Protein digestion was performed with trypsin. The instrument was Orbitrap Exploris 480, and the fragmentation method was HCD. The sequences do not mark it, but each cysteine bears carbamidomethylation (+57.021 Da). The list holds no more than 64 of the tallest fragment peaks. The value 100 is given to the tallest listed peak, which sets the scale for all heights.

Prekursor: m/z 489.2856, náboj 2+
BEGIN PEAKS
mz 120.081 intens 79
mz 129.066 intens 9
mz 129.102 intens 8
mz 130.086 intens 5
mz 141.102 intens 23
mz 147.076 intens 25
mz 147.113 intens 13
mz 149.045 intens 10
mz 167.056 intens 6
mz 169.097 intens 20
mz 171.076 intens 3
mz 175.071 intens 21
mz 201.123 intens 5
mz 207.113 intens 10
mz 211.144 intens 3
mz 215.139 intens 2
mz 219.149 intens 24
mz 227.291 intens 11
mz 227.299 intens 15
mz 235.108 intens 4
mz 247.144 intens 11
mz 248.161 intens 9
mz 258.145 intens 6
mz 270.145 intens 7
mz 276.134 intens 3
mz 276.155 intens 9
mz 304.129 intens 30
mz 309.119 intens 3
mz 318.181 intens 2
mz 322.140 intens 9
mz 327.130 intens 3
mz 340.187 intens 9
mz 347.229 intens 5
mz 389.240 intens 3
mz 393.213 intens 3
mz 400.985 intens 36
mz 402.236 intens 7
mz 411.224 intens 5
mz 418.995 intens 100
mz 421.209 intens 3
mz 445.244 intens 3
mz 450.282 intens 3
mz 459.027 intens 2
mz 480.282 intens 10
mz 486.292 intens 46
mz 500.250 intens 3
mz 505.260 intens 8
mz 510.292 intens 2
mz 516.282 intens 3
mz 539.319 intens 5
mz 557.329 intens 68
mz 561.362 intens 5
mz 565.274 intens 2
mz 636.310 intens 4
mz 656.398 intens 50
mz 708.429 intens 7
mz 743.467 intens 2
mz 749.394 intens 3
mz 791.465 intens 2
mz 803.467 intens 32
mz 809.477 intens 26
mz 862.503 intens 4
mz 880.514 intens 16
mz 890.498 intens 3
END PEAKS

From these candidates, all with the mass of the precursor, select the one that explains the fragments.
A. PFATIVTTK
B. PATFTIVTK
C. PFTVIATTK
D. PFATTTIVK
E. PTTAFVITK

B

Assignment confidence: almost certain
Ions assigned: y1 147.11; y2 248.16; y3 347.23; y5 561.36; y6 708.43; y7 809.48; y8 880.51; b2 169.10; b3 270.15; y1-18 129.10; y1-17 130.09; y7-18 791.47; y8-18 862.50; b5-18 500.25; a2 141.10; precursor-18(2+) 480.28; internal-ATFT 421.21; imm(F) 120.08